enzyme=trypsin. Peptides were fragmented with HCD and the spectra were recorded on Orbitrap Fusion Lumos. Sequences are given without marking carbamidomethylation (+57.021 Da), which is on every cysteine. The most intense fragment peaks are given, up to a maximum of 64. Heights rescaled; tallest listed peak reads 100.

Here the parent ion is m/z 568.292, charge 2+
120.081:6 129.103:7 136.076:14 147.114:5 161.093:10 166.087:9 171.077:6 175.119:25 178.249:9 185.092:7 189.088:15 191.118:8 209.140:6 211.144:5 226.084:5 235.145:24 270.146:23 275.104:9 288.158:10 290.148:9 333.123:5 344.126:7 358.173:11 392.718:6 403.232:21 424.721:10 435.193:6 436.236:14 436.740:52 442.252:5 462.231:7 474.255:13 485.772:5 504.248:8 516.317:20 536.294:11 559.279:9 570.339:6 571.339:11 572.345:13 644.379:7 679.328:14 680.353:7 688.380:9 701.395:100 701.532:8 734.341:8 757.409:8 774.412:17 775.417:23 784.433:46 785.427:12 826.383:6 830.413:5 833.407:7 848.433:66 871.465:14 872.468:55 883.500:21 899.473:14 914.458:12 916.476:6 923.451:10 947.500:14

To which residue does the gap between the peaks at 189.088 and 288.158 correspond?
Taking the difference yields 99.070, in agreement with valine (V), residue mass 99.068.

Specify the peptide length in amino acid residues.
Residues: 10.

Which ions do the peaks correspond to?
y1 +R: 175.119
y2 +D: 290.148
y3 +L: 403.232
y4 +I: 516.317
y5 +Q: 644.379
y6 +G: 701.395
y7 +M(ox): 848.433
y7 2+: 424.721
y8 +V: 947.500
y8 2+: 474.255
b2 +TS: 189.088
b3 +V: 288.158
b4 +M(ox): 435.193
y7-CH4SO: 784.433
y7-H2O: 830.413
y7-CH4SO 2+: 392.718
y8-CH4SO: 883.500
b2-H2O: 171.077
b3-H2O: 270.146
a2: 161.093
p-CH4SO 2+: 536.294
int(M(ox)GQ): 333.123

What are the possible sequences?
  TSVM(ox)GQILDR (secure)

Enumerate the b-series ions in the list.
b2, b3 and b4.

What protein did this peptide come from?
PRA1 family protein (praf-3, H2KZJ7), residues 170 to 179.